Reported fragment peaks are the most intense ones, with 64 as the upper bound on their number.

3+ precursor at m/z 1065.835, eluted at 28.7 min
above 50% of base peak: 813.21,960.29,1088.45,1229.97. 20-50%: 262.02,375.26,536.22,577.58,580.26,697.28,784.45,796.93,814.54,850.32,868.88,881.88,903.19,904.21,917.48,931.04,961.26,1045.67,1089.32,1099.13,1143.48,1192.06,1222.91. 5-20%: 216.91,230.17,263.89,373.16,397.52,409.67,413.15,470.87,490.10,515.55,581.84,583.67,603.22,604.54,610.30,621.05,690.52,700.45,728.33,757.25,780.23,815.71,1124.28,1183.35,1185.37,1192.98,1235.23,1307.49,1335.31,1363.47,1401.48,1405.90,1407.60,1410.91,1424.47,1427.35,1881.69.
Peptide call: ITQQGERPPPTTTQDDNDIQGGGGQNDISR - 0.90
Modified residues: none
Elemental formula: C128H207N43O53
Calculated mass: 3194.4824 Da
Intensity explained: 36%
Bond coverage: 12 of 29
From protein: Vasodilator-stimulated phosphoprotein (LOC108700560, A0A8J1LNH7)
Protein positions: 270-299
Organism: Xenopus laevis
Interpreted peaks:
mz,ion
262.02,y(2)
375.26,y(3)
490.10,y(4)
603.22,b(11)^2+
813.21,b(7)
903.19,y(9)
960.29,y(10)
961.26,y(10) 13C
1088.45,y(11)
1089.32,y(11) 13C
1143.48,y(22)^2+
1192.06,y(23)^2+
1363.47,y(26)^2+
1407.60,b(13)
1410.91,b(27)^2+
1427.35,y(27)^2+

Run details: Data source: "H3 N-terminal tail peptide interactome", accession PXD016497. Biological source: Xenopus laevis. The sample: material: egg extract; extract: biotinylated H3.3 N-terminal tail peptide pull-down, streptavidin beads. Enzyme: trypsin. Fragmentation: HCD; instrument: Orbitrap Fusion. Fragments were measured at unit resolution, so match them within 0.5 m/z.